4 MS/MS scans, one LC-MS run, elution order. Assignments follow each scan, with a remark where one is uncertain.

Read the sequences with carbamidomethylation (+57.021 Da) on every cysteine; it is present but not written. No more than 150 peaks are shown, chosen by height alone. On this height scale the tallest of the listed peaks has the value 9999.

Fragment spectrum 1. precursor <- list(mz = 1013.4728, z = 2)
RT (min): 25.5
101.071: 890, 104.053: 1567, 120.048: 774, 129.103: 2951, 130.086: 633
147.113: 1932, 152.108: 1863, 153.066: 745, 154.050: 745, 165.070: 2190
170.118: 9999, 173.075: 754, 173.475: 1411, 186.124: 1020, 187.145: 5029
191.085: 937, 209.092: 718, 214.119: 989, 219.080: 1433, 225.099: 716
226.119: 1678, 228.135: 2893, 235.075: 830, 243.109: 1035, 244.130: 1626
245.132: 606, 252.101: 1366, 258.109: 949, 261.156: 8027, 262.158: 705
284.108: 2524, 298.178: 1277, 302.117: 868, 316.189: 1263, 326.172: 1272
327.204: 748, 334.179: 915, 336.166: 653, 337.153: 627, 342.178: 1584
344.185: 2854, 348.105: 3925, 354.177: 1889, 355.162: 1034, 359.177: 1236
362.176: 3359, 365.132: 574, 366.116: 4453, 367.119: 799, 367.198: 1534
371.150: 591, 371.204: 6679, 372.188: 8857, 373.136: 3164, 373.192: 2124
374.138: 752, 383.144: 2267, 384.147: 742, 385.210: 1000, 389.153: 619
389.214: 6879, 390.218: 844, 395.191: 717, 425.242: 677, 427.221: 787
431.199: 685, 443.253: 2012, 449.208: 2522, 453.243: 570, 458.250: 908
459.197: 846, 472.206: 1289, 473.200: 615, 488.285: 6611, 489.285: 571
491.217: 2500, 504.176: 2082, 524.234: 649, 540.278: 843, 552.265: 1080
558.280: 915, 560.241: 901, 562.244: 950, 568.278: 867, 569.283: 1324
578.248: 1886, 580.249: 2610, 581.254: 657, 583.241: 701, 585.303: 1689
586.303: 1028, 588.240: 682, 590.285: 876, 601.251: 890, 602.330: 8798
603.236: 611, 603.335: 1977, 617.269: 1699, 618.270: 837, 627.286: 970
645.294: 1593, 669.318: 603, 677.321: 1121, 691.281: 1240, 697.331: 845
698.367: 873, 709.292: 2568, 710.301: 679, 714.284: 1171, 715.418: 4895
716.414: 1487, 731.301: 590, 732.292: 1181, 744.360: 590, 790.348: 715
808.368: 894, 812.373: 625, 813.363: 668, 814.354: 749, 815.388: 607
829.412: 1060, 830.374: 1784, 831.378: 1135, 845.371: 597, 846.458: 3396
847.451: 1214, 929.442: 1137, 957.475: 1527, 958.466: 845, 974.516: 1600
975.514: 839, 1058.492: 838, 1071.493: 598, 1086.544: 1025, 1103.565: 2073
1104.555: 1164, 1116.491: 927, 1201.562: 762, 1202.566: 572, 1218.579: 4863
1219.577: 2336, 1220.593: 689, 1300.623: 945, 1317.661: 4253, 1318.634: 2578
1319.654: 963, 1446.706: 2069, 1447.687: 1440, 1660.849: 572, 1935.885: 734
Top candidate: M(ox)SMK(hib)EVDEQMLNVQNK
Reliability: about even
Other possibilities: MSM(ox)K(hib)EVDEQMLNVQNK (less likely)
The site of the modification is ambiguous.
Ion assignments (best match): 101.071 [imm(Q)]; 104.053 [imm(M)]; 120.048 [a1]; 129.103 [y1-H2O]; 130.086 [y1-NH3]; 147.113 [y1]; 186.124 [internal NV-CO]; 191.085 [internal SM-CO]; 214.119 [internal NV]; 219.080 [internal SM]; 228.135 [internal LN]; 235.075 [b2]; 243.109 [internal QN]; 244.130 [y2-NH3]; 245.132 [internal ML]; 258.109 [internal EQ]; 261.156 [y2]; 262.158 [y2 isotope]; 302.117 [b3-CH4SO]; 316.189 [internal K(hib)E-CO]; 326.172 [internal K(hib)E-H2O]; 327.204 [internal LNV]; 342.178 [internal NVQ]; 344.185 [internal K(hib)E]; 348.105 [b3-H2O]; 359.177 [internal MLN]; 366.116 [b3]; 367.119 [b3 isotope]; 371.204 [y3-H2O]; 372.188 [y3-NH3]; 373.136 [internal DEQ]; 373.192 [internal QML]; 374.138 [internal DEQ isotope]; 389.153 [internal EQM]; 389.214 [y3]; 390.218 [y3 isotope]; 425.242 [internal K(hib)EV-H2O]; 443.253 [internal K(hib)EV]; 472.206 [internal VDEQ]; 488.285 [y4]; 489.285 [y4 isotope]; 504.176 [internal DEQM]; 558.280 [internal K(hib)EVD]; 562.244 [b4-H2O]; 580.249 [b4]; 581.254 [b4 isotope]; 585.303 [y5-NH3]; 586.303 [y5-NH3 isotope]; 602.330 [y5]; 603.335 [y5 isotope]; 645.294 [b5-CH4SO]; 691.281 [b5-H2O]; 709.292 [b5]; 710.301 [b5 isotope]; 715.418 [y6]; 744.360 [b6-CH4SO]; 790.348 [b6-H2O]; 808.368 [b6]; 829.412 [y7-NH3]; 846.458 [y7]; 957.475 [y8-NH3]; 974.516 [y8]; 975.514 [y8 isotope]; 1086.544 [y9-NH3]; 1103.565 [y9]; 1116.491 [b9-CH4SO]; 1201.562 [y10-NH3]; 1202.566 [y10-NH3 isotope]; 1218.579 [y10]; 1219.577 [y10 isotope]; 1300.623 [y11-NH3]; 1317.661 [y11]; 1446.706 [y12]; 1660.849 [y13]

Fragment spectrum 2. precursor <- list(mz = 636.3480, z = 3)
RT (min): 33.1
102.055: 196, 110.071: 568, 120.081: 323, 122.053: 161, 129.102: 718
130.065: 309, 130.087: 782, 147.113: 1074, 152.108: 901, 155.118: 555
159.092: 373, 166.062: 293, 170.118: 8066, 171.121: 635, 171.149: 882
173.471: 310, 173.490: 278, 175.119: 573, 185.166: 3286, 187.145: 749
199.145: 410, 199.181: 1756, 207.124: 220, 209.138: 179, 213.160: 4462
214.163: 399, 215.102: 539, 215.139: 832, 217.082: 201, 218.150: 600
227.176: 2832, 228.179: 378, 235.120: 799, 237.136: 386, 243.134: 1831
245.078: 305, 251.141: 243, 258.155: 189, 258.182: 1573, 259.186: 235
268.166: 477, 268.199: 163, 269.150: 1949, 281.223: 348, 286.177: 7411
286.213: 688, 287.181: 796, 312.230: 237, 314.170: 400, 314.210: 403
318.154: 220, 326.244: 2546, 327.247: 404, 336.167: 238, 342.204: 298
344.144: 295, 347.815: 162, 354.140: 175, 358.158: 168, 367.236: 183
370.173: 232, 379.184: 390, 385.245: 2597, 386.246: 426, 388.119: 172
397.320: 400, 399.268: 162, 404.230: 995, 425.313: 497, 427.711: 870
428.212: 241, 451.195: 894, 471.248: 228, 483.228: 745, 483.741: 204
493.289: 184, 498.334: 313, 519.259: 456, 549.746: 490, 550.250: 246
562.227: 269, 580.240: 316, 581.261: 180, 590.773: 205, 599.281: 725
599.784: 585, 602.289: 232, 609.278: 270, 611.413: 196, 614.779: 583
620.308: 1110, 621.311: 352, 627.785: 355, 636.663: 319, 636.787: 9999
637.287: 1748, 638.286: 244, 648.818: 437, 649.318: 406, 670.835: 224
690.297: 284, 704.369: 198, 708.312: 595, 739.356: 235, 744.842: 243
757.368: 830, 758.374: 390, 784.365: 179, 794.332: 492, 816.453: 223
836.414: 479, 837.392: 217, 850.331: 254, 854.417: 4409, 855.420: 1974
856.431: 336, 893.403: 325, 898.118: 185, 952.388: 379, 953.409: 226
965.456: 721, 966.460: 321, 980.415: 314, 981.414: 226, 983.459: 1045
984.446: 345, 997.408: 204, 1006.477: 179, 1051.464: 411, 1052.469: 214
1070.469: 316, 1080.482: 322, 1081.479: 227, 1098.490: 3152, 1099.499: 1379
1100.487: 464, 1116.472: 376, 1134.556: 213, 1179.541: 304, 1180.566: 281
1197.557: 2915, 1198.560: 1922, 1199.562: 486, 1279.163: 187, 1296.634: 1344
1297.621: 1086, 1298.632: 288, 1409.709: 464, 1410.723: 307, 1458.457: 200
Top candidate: AK(hib)VLLVVDEPHTDWAK
Reliability: highly likely
Mass error: +1.1 ppm; Explained intensity: 64%; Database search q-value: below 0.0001; Protein match: Synapsin-2 (Syn2, Q64332); Residues: 114-129
Ion assignments: 102.055 [imm(E)]; 110.071 [imm(H)]; 129.102 [y1-H2O]; 130.087 [y1-NH3]; 147.113 [y1]; 159.092 [imm(W)]; 171.149 [internal VV-CO]; 185.166 [internal VL-CO]; 199.145 [internal VV]; 199.181 [internal LL-CO]; 207.124 [internal PH-CO]; 213.160 [internal VL]; 214.163 [internal VL isotope]; 215.102 [internal VD]; 217.082 [internal TD]; 218.150 [y2]; 227.176 [internal LL]; 228.179 [internal LL isotope]; 235.120 [internal PH]; 245.078 [internal DE]; 258.182 [a2]; 259.186 [a2 isotope]; 268.166 [b2-H2O]; 269.150 [b2-NH3]; 286.177 [b2]; 286.213 [internal K(hib)V-CO]; 287.181 [b2 isotope]; 312.230 [internal LVV]; 314.170 [internal VVD]; 314.210 [internal K(hib)V]; 318.154 [internal PHT-H2O]; 326.244 [internal VLL]; 327.247 [internal VLL isotope]; 336.167 [internal PHT]; 344.144 [internal VDE]; 354.140 [internal HTD]; 367.236 [b3-H2O]; 379.184 [y6++]; 385.245 [b3]; 386.246 [b3 isotope]; 404.230 [y3]; 425.313 [internal VLLV]; 427.711 [y7++]; 428.212 [y7++ isotope]; 451.195 [internal PHTD]; 483.228 [y8-H2O++]; 498.334 [b4]; 519.259 [y4]; 549.746 [y9++]; 550.250 [y9++ isotope]; 590.773 [y10-NH3++]; 599.281 [y10++]; 599.784 [y10++ isotope]; 602.289 [y5-H2O]; 611.413 [b5]; 620.308 [y5]; 621.311 [y5 isotope]; 648.818 [y11++]; 649.318 [y11++ isotope]; 708.312 [internal PHTDWA]; 739.356 [y6-H2O]; 757.368 [y6]; 758.374 [y6 isotope]; 836.414 [y7-H2O]; 837.392 [y7-NH3]; 854.417 [y7]; 855.420 [y7 isotope]; 965.456 [y8-H2O]; 966.460 [y8-H2O isotope]; 983.459 [y8]; 1080.482 [y9-H2O]; 1081.479 [y9-H2O isotope]; 1098.490 [y9]; 1099.499 [y9 isotope]; 1179.541 [y10-H2O]; 1197.557 [y10]; 1198.560 [y10 isotope]; 1199.562 [y10 2nd isotope]; 1296.634 [y11]; 1409.709 [y12]; 1410.723 [y12 isotope]

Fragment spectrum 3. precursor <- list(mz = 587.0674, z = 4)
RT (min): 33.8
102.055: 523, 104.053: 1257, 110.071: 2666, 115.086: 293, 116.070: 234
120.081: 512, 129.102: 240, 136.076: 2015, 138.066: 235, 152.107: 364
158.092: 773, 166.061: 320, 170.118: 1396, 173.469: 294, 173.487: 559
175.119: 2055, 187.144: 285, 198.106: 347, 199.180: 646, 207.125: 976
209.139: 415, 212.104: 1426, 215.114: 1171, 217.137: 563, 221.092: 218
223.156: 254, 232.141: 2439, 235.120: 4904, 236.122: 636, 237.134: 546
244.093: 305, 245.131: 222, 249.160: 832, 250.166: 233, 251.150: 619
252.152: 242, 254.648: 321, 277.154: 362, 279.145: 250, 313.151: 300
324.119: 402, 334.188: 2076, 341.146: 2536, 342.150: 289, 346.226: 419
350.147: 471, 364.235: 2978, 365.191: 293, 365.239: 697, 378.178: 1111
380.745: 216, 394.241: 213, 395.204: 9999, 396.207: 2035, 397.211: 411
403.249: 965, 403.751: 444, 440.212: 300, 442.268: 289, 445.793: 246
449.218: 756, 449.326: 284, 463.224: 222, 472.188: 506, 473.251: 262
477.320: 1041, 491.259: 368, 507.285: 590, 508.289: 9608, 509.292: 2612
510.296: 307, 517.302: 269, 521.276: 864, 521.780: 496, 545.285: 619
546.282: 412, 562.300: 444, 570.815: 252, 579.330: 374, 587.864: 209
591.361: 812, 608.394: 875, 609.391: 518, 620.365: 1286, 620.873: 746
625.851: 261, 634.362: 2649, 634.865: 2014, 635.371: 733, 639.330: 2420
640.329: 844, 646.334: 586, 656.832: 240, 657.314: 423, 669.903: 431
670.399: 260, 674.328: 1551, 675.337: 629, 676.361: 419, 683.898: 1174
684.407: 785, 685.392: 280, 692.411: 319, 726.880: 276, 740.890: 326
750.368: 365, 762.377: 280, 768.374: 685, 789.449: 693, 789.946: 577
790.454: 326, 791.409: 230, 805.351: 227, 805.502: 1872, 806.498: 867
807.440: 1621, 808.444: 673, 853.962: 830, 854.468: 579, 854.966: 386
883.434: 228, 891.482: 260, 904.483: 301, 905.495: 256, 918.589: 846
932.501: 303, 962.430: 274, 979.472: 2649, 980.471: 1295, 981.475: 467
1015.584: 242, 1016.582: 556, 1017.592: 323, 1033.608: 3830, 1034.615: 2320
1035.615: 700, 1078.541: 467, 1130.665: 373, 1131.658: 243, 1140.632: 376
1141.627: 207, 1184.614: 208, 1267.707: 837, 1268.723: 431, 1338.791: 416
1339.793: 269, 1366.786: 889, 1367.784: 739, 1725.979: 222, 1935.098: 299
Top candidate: LIHLNK(hib)IDPHVPNEMLYGR
Reliability: highly likely
Mass error: +1.8 ppm; Explained intensity: 81%; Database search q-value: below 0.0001; Protein match: Glutathione S-transferase LANCL1 (Lancl1, O89112); Residues: 137-155
Ion assignments: 102.055 [imm(E)]; 104.053 [imm(M)]; 110.071 [imm(H)]; 136.076 [imm(Y)]; 158.092 [y1-NH3]; 175.119 [y1]; 198.106 [y3++]; 199.180 [a2]; 207.125 [internal PH-CO]; 209.139 [internal HV-CO]; 212.104 [internal PN]; 215.114 [y2-NH3]; 217.137 [internal ML-CO]; 221.092 [internal YG]; 223.156 [internal IH-CO]; 232.141 [y2]; 235.120 [internal PH]; 236.122 [internal PH isotope]; 237.134 [internal HV]; 244.093 [internal NE]; 245.131 [internal ML]; 249.160 [internal LY-CO]; 250.166 [internal LY-CO isotope]; 251.150 [internal IH]; 252.152 [internal IH isotope]; 254.648 [y4++]; 277.154 [internal LY]; 334.188 [internal PHV]; 341.146 [internal PNE]; 342.150 [internal PNE isotope]; 346.226 [b3-H2O]; 350.147 [internal DPH]; 364.235 [b3]; 365.239 [b3 isotope]; 378.178 [y3-NH3]; 394.241 [b6-H2O++]; 395.204 [y3]; 396.207 [y3 isotope]; 397.211 [y3 2nd isotope]; 403.249 [b6++]; 403.751 [b6++ isotope]; 440.212 [internal VPNE]; 442.268 [internal LNK(hib)]; 449.218 [internal DPHV]; 449.326 [a4]; 472.188 [internal PNEM]; 477.320 [b4]; 491.259 [y4-NH3]; 508.289 [y4]; 509.292 [y4 isotope]; 510.296 [y4 2nd isotope]; 517.302 [b8++]; 545.285 [internal PHVPN]; 579.330 [internal HLNK(hib)]; 591.361 [b5]; 625.851 [b10-NH3++]; 634.362 [b10++]; 634.865 [b10++ isotope]; 635.371 [b10++ 2nd isotope]; 639.330 [y5]; 640.329 [y5 isotope]; 656.832 [y11++]; 674.328 [internal PHVPNE]; 675.337 [internal PHVPNE isotope]; 683.898 [b11++]; 750.368 [y6-H2O]; 762.377 [y13-NH3++]; 768.374 [y6]; 789.449 [b13++]; 789.946 [b13++ isotope]; 790.454 [b13++ 2nd isotope]; 805.502 [b6]; 853.962 [b14++]; 854.468 [b14++ isotope]; 854.966 [b14++ 2nd isotope]; 918.589 [b7]; 962.430 [y8-NH3]; 979.472 [y8]; 980.471 [y8 isotope]; 981.475 [y8 2nd isotope]; 1015.584 [b8-H2O]; 1016.582 [b8-NH3]; 1017.592 [b8-NH3 isotope]; 1033.608 [b8]; 1034.615 [b8 isotope]; 1035.615 [b8 2nd isotope]; 1078.541 [y9]; 1130.665 [b9]; 1267.707 [b10]; 1338.791 [a11]; 1339.793 [a11 isotope]; 1366.786 [b11]; 1367.784 [b11 isotope]

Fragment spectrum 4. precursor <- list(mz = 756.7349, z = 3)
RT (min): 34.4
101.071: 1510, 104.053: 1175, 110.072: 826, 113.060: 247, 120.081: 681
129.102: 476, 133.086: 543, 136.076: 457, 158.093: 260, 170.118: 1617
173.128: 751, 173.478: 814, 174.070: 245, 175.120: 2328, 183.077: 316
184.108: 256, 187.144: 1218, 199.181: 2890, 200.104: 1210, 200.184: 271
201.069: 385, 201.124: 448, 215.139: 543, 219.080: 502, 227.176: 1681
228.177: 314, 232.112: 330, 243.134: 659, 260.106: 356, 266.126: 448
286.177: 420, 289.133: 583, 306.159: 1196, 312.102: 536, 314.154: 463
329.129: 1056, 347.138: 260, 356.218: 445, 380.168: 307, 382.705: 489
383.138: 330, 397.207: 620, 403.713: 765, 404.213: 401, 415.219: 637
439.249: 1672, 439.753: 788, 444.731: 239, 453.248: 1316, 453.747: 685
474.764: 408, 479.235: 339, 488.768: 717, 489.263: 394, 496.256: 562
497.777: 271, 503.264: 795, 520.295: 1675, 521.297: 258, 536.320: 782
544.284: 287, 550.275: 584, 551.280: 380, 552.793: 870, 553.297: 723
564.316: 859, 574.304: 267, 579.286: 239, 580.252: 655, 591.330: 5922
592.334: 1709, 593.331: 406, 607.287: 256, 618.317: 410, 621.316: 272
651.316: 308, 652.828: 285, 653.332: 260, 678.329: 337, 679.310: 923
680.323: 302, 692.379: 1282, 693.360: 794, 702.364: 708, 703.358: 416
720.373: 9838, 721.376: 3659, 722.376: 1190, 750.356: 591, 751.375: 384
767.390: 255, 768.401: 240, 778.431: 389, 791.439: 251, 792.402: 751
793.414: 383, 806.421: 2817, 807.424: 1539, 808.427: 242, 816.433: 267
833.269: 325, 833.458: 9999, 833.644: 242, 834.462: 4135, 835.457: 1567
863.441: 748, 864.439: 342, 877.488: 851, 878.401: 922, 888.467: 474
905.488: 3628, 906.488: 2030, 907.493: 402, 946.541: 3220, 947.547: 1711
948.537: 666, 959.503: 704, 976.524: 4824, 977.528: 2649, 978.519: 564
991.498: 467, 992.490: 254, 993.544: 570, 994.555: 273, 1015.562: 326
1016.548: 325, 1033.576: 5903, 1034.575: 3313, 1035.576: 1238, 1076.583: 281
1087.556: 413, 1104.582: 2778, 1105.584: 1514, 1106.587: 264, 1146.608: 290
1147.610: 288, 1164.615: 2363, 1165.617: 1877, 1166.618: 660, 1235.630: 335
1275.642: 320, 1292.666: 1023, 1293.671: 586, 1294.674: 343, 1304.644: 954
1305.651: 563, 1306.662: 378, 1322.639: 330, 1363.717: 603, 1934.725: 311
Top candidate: ILEAHQNVAQMSLIEAK(hib)MR
Reliability: highly likely
Mass error: +2.8 ppm; Explained intensity: 81%; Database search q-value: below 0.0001; Protein match: Fermitin family homolog 2 (Fermt2, Q8CIB5); Residues: 539-557
Ion assignments: 101.071 [imm(Q)]; 104.053 [imm(M)]; 110.072 [imm(H)]; 158.093 [y1-NH3]; 173.128 [internal SL-CO]; 175.120 [y1]; 199.181 [a2]; 200.104 [internal AQ]; 200.184 [a2 isotope]; 201.069 [internal MS-H2O]; 201.124 [internal SL]; 215.139 [internal LE-CO]; 219.080 [internal MS]; 227.176 [b2]; 228.177 [b2 isotope]; 232.112 [internal QM-CO]; 243.134 [internal LE]; 260.106 [internal QM]; 266.126 [internal HQ]; 286.177 [internal AK(hib)]; 289.133 [y2-NH3]; 306.159 [y2]; 329.129 [internal QMS-H2O]; 347.138 [internal QMS]; 356.218 [b3]; 380.168 [internal HQN]; 397.207 [internal EAK(hib)-H2O]; 403.713 [b7++]; 404.213 [b7++ isotope]; 415.219 [internal EAK(hib)]; 444.731 [b8-NH3++]; 453.248 [b8++]; 453.747 [b8++ isotope]; 479.235 [internal HQNV]; 488.768 [b9++]; 503.264 [y3-NH3]; 520.295 [y3]; 521.297 [y3 isotope]; 536.320 [a5]; 544.284 [b10-NH3++]; 552.793 [b10++]; 553.297 [b10++ isotope]; 564.316 [b5]; 574.304 [y4-NH3]; 591.330 [y4]; 592.334 [y4 isotope]; 618.317 [b11++]; 652.828 [b12-H2O++]; 653.332 [b12-H2O++ isotope]; 692.379 [b6]; 702.364 [y5-H2O]; 720.373 [y5]; 721.376 [y5 isotope]; 722.376 [y5 2nd isotope]; 806.421 [b7]; 807.424 [b7 isotope]; 808.427 [b7 2nd isotope]; 816.433 [y6-NH3]; 833.458 [y6]; 834.462 [y6 isotope]; 877.488 [a8]; 888.467 [b8-NH3]; 905.488 [b8]; 906.488 [b8 isotope]; 907.493 [b8 2nd isotope]; 946.541 [y7]; 947.547 [y7 isotope]; 959.503 [b9-NH3]; 976.524 [b9]; 977.528 [b9 isotope]; 1015.562 [y8-H2O]; 1016.548 [y8-NH3]; 1033.576 [y8]; 1034.575 [y8 isotope]; 1035.576 [y8 2nd isotope]; 1076.583 [a10]; 1087.556 [b10-NH3]; 1104.582 [b10]; 1105.584 [b10 isotope]; 1106.587 [b10 2nd isotope]; 1146.608 [y9-H2O]; 1147.610 [y9-H2O isotope]; 1164.615 [y9]; 1165.617 [y9 isotope]; 1166.618 [y9 2nd isotope]; 1235.630 [b11]; 1275.642 [y10-NH3]; 1292.666 [y10]; 1293.671 [y10 isotope]; 1294.674 [y10 2nd isotope]; 1304.644 [b12-H2O]; 1305.651 [b12-H2O isotope]; 1306.662 [b12-H2O 2nd isotope]; 1363.717 [y11]

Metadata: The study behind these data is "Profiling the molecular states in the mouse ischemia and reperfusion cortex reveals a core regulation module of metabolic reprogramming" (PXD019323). Derived from Mus musculus. Digestion: trypsin. Mass spectrometer Q Exactive Plus, fragmentation HCD.